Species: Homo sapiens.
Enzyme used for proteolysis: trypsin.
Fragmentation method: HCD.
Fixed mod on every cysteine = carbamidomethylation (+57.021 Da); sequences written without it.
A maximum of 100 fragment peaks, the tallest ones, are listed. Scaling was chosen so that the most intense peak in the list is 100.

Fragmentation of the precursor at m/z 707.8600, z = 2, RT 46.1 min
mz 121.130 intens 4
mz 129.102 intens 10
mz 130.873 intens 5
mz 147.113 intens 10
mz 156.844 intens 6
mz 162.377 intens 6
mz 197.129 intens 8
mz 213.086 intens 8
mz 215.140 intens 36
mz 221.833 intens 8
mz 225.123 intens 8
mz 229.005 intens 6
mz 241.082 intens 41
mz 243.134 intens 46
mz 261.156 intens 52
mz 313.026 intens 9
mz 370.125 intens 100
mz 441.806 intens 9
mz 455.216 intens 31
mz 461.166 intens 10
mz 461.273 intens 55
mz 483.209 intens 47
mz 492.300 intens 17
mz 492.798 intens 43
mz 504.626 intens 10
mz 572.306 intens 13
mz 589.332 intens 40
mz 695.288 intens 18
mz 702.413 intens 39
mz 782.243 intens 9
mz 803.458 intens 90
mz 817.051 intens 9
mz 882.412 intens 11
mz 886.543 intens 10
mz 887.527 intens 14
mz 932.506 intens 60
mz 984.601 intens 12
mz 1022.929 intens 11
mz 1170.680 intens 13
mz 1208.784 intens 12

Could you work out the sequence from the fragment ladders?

Neutral precursor mass: 1413.705 Da, from m/z 707.8600 at charge 2+.

Reading the y ions from the C-terminus, with water plus a proton (19.018) as the start:
y1 147.113: +128.095 = K
y2 261.156: +114.043 = N
y4 461.273: +200.117 = perhaps L/I + S, or T + V (order unknown)
y5 589.332: +128.059 = Q
y6 702.413: +113.081 = L/I
y7 803.458: +101.045 = T
y8 932.506: +129.048 = E
What is left from the last y ion to MH+: 482.21 = residues left unassigned

Beginning at a proton (1.007), read the b ions from the N-terminus:
b 241.082: +240.075 = residues left unassigned
b 370.125: +129.043 = E
b 483.209: +113.084 = L/I

Result: [gap 240.075]ELETLQ[gap 200.117]NK, incomplete where a mass is shown. Leu and Ile weigh the same, so both are written L.

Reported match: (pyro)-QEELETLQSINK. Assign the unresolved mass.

The gap of 240.075 is (pyro)-QE, calculated 240.075.
The gap of 200.117 is SI, calculated 200.116.
Its calculated mass is 1413.699 Da, and the precursor gives 1413.705.

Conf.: firm
Annotated peaks: y1 at 147.113, y2 at 261.156, y4 at 461.273, y5 at 589.332, y6 at 702.413, y7 at 803.458, y8 at 932.506, b2 at 241.082, b3 at 370.125, b4 at 483.209, y1-H2O at 129.102, y5-NH3 at 572.306, b6-H2O at 695.288, a2 at 213.086, a4 at 455.216, int TL-H2O at 197.129, int TL at 215.140, int EL-H2O at 225.123, int EL at 243.134